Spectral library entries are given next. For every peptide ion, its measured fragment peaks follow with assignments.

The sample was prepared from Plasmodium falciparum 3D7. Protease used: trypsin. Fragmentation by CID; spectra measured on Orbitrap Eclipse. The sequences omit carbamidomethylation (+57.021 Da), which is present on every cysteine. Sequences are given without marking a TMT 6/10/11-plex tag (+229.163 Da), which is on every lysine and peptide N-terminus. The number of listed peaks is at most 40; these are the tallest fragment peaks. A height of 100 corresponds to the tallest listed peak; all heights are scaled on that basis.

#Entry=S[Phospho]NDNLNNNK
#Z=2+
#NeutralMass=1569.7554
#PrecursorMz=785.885
m/e	Intensity %	label
230.170	6	tag ion
376.276	7	y1
473.329	5
490.319	7	y2
528.261	22	b3-H3PO4
546.271	4
604.361	7	y3
626.238	24	b3
642.306	5	b4-H3PO4
718.404	12	y4
718.928	8
719.379	6
721.893	4
722.900	13
727.891	27
728.384	100
745.901	52
753.374	15
761.615	5
768.366	8
768.858	9
776.879	22	precursor-H2O 2+
777.371	49	precursor-NH3 2+
831.487	8	y5
853.365	4	b5
927.518	4
928.503	6	y6-NH3
945.529	50	y6
967.405	4	b6
1060.555	5	y7
1097.514	4	b8-H3PO4
1132.554	4
1174.597	12	y8
1243.620	16
1297.629	17
1300.640	13
1314.657	7
1315.656	9
1317.671	5
1318.668	7
Confidence in the match: near certain, 99%

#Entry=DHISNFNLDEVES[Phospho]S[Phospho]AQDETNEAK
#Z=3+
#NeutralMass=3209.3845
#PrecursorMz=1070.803
m/e	Intensity %	label
376.276	13	y1
447.314	13	y2
576.357	7	y3
595.341	7	b3
643.324	9	b9 2+
690.400	13	y4
707.845	12	b10 2+
708.347	13	b10 2+ isotope
757.379	9	b11 2+
757.881	10	b11 2+ isotope
791.448	21	y5
821.901	13	b12 2+
822.403	18	b12 2+ isotope
920.490	19	y6
943.484	8	b6
975.430	6	b15-H3PO4 2+
999.485	6
999.816	30
1005.486	20
1005.820	100
1046.452	8
1046.709	9
1051.690	7
1055.111	7
1055.718	6
1057.524	6	b7
1097.475	8
1163.573	9	y8
1170.613	7	b8
1210.986	8
1285.638	13	b9
1334.062	7
1369.580	9
1372.656	10
1383.051	9
1414.683	8	b10
1415.686	9	b10 isotope
1418.570	11
1513.751	13	b11
1514.753	17	b11 isotope
Confidence in the match: near certain, 99%

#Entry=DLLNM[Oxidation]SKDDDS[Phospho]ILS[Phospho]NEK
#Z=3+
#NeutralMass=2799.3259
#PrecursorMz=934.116
m/e	Intensity %	label
376.276	3	y1
619.362	3	y3
688.384	3	y4-H3PO4
696.386	5	b8 2+
753.899	6	b9 2+
754.400	7	b9 2+ isotope
779.414	3
779.915	3
801.468	4	y5-H3PO4
811.412	12	b10 2+
811.914	15	b10 2+ isotope
836.444	3
841.796	2
845.923	5	b11-H3PO4 2+
846.424	6	b11-H3PO4 2+ isotope
847.466	7
847.801	21
862.796	4
863.130	17
868.799	23
869.133	100
874.456	6
880.126	9
880.460	33
885.434	7
885.711	2
889.785	2
909.707	2
909.947	4
910.198	4
912.786	2	precursor-CH4SO 3+
913.120	8
914.554	2	y6-H3PO4
983.575	3
1007.993	2	b13 2+
1008.497	4	b13 2+ isotope
1043.010	2
1081.552	6	y7-H3PO4
1180.094	2
1196.581	3	y8-H3PO4
Confidence in the match: near certain, 99%